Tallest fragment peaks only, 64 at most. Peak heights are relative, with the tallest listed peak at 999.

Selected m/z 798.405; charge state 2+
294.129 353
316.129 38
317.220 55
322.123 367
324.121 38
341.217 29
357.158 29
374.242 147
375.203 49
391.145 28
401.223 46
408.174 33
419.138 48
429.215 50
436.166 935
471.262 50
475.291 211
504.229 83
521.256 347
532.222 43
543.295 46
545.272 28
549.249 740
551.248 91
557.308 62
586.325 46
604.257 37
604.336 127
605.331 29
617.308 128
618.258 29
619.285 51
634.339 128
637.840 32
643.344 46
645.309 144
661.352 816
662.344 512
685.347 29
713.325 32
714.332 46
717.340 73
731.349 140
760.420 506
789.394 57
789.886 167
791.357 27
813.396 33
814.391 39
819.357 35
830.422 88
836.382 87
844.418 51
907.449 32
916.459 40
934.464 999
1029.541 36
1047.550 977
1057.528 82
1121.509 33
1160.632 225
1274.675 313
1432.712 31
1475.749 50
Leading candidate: C[+71.0371]FNILC[+71.0371]VGETGLGK (uncertain); alternatively C[+71.0371]FNILC[+71.0371]VGETGIGK (uncertain)
I/L variants: identical fragment masses.
Neutral mass: 1594.795 Da
Fragment matches for the leading candidate: 934.464 is y9 | 1047.550 is y10 | 436.166 is b3 | 661.352 is y7 | 549.249 is b4 | 662.344 is b5 | 760.420 is y8 | 322.123 is b2 | 294.129 is a2 | 521.256 is a4 | 1274.675 is y12 | 1160.632 is y11 | 475.291 is y5 | 789.886 is precursor-NH3++ | 374.242 is y4 | 645.309 is b5-NH3 | 634.339 is a5 | 604.336 is y6 | 836.382 is b6 | 789.394 is precursor-H2O++ | 317.220 is y3 | 375.203 is internal-FNI | 419.138 is b3-NH3 | 586.325 is y6-H2O | 401.223 is internal-ILC[+71.0371] | 643.344 is y7-H2O | 532.222 is b4-NH3 | 916.459 is y9-H2O | 1029.541 is y10-H2O | 819.357 is b6-NH3 | 408.174 is a3 | 1121.509 is b9 | 637.840 is y12++ | 341.217 is internal-NIL

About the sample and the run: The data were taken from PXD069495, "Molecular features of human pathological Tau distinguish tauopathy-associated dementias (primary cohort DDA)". In terms of species, the sample is from Homo sapiens. The sample: material: cerebral cortex; clinical group: chronic traumatic encephalopathy; extract: sarkosyl-insoluble fraction. Digestion protease: trypsin. The instrument in this experiment was timsTOF Pro.